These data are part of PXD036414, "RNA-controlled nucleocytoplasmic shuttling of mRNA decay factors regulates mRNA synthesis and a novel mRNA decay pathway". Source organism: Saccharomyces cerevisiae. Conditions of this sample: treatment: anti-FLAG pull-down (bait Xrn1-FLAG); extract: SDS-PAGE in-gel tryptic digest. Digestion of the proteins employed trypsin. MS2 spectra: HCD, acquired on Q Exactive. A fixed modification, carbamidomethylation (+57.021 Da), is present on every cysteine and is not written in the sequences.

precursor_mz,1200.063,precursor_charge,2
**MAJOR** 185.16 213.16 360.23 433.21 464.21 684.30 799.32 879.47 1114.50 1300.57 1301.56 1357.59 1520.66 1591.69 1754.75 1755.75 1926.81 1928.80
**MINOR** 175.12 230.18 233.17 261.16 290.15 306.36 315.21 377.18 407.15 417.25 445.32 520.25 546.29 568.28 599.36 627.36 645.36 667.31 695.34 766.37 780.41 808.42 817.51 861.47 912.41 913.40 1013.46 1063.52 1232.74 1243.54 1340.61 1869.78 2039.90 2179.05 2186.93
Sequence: VIFLGDYAYGGETTIDGYSSDR
Assignment confidence: confident, 99%
Molecular formula: C107H155N25O38
Backbone bonds with an ion: 19 of 21
Source protein: 5'-3' exoribonuclease 1 (XRN1, P22147)
Measured neutral mass: 2398.111 Da
Stretches of unproven order: V1-I2, G17-Y18
Assigned peaks:
| m/z | ion |
|---|---|
| 1357.59 | y_13 |
| 1520.66 | y_14 |
| 684.30 | y_6 |
| 360.23 | b_3 |
| 1591.69 | y_15 |
| 799.32 | y_7 |
| 213.16 | b_2 |
| 1926.81 | y_18 |
| 464.21 | y_4 |
| 1755.75 | y_16 isotope |
| 1300.57 | y_12 |
| 1114.50 | y_10 |
| 1754.75 | y_16 |
| 185.16 | a_2 |
| 433.21 | int FLGD |
| 879.47 | b_8 |
| 175.12 | y_1 |
| 261.16 | int IF |
| 1013.46 | y_9 |
| 1243.54 | y_11 |
| 377.18 | y_3 |
| 1869.78 | y_17 |
| 645.36 | b_6 |
| 808.42 | b_7 |
| 233.17 | int IF-28 |
| 912.41 | y_8 |
| 290.15 | y_2 |